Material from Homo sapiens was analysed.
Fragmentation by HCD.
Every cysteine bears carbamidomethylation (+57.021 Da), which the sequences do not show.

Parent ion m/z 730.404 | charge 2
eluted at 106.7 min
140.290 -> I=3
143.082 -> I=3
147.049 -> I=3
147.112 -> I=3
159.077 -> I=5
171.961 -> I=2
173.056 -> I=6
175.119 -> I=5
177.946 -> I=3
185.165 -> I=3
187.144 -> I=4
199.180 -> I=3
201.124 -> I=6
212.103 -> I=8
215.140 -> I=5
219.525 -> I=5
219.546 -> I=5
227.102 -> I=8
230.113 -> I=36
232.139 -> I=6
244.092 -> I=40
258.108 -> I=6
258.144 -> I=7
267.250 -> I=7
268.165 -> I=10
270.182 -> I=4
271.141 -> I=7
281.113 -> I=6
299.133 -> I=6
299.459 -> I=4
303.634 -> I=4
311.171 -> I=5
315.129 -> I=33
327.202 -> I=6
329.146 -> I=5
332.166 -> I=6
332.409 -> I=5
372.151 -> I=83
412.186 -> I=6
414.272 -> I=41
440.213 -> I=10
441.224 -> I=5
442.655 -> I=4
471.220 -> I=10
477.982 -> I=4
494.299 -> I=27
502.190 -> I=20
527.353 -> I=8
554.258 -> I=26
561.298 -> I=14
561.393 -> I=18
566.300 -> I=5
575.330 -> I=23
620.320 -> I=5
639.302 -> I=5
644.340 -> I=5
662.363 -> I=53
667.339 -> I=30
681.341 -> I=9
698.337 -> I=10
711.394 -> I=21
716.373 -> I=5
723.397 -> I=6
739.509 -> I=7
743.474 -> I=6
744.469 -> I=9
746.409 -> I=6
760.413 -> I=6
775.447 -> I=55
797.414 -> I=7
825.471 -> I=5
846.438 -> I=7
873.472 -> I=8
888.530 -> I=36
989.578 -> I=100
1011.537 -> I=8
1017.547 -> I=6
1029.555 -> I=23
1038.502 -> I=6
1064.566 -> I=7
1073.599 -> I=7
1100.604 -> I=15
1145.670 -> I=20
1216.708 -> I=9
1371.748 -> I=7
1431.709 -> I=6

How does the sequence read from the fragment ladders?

The precursor appears at m/z 730.404 with charge 2+; its neutral mass is 1458.793 Da.

y series read C-terminus first; origin at water plus a proton (19.018):
y1 175.119: +156.101 = R
y2 232.139: +57.020 = G
y? 575.330: +343.191 = a gap, left open
y? 662.363: +87.033 = S
y? 775.447: +113.084 = L/I
y? 888.530: +113.083 = L/I
y? 989.578: +101.048 = T
y? 1145.670: +156.092 = perhaps R, or G + V (order unknown)
y? 1216.708: +71.038 = A
How far from the last y ion to MH+? 243.09 = perhaps D + Q, or E + N, or G + W (order unknown)

From a start of one proton (1.007), the b ions read from the N-terminal end:
b2 244.092: +243.085 = perhaps D + Q, or E + N, or G + W (order unknown)
b3 315.129: +71.037 = A
b4 372.151: +57.022 = G
b5 471.220: +99.069 = V

Putting the steps together: <gap 243.085>AGVTLLS<gap 343.191>GR. This is not a full sequence. Each L may be isoleucine.

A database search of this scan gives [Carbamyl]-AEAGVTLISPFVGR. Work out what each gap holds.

Gap 243.085 -> [Carbamyl]-AE (243.086)
Gap 343.191 -> PFV (343.190)
Peptide mass: 1458.783 Da (calculated).

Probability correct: 0.90
What each peak is:
989.578 → y9
372.151 → b4
775.447 → y7
662.363 → y6
244.092 → b2
888.530 → y8
315.129 → b3
667.339 → b7-18
554.258 → b6-18
575.330 → y5
1145.670 → y11
471.220 → b5
1216.708 → y12
258.144 → GVT internal
232.139 → y2
201.124 → VT internal
258.108 → EAG internal
175.119 → y1
215.140 → TL internal
187.144 → TL-28 internal